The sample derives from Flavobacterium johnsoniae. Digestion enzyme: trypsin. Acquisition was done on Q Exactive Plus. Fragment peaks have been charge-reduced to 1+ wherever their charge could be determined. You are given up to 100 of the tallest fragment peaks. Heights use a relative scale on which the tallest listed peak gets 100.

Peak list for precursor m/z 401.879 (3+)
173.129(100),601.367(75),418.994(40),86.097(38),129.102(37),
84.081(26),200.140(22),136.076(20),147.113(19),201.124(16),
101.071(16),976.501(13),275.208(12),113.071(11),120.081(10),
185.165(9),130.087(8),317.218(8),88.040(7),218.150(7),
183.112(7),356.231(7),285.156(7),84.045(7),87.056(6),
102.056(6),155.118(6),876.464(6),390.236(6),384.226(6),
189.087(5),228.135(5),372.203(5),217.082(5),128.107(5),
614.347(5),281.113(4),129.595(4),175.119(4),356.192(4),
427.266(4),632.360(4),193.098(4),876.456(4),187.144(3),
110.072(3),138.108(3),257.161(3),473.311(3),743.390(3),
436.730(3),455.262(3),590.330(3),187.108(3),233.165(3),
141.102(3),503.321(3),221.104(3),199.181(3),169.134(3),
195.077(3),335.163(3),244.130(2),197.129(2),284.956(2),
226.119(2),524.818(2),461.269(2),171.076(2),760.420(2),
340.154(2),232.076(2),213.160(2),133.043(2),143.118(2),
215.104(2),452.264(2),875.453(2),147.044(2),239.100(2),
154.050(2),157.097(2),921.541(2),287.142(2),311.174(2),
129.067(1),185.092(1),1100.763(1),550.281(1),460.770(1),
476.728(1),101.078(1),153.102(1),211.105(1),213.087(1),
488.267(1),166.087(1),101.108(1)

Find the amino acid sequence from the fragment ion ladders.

The neutral mass is 1202.615 Da for the 3+ precursor at m/z 401.879.

y ions read from the C-terminal end; the starting point is water plus a proton (19.018):
y1 147.113: +128.095 = K
y2 275.208: +128.095 = K
y3 390.236: +115.028 = D
y4 503.321: +113.085 = L/I
y5 632.360: +129.039 = E
y6 760.420: +128.060 = Q
y8 976.501: +216.081 = maybe C + L/I, or D + T, or E + S; order not shown
The gap from the last y ion to the whole peptide (MH+) is 227.12, which corresponds to maybe A + R, or L/I + N, or Q + V; order not shown

So far the sequence reads [gap 227.12][gap 216.081]QELDKK, with masses in place of the unread parts. Mass does not tell L from I, so L stands for either.

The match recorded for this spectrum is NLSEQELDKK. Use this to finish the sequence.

227.12: NL, 227.127 by calculation
216.081: SE, 216.075 by calculation
Whole peptide: calculated 1202.614 Da, measured 1202.615.

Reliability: 99%
Fragment assignments:
84.045 immonium E-18
84.081 immonium K-17
86.097 immonium L/I
87.056 a1
88.040 immonium D
101.071 immonium Q
101.108 immonium K
102.056 immonium E
129.102 y1-18
129.595 y2-17^2+
130.087 y1-17
138.108 y2^2+
147.113 y1
187.108 y3-17^2+
200.140 a2
211.105 b2-17
228.135 b2
275.208 y2
372.203 y6-17^2+
390.236 y3
503.321 y4
614.347 y5-18
632.360 y5
743.390 y6-17
760.420 y6
976.501 y8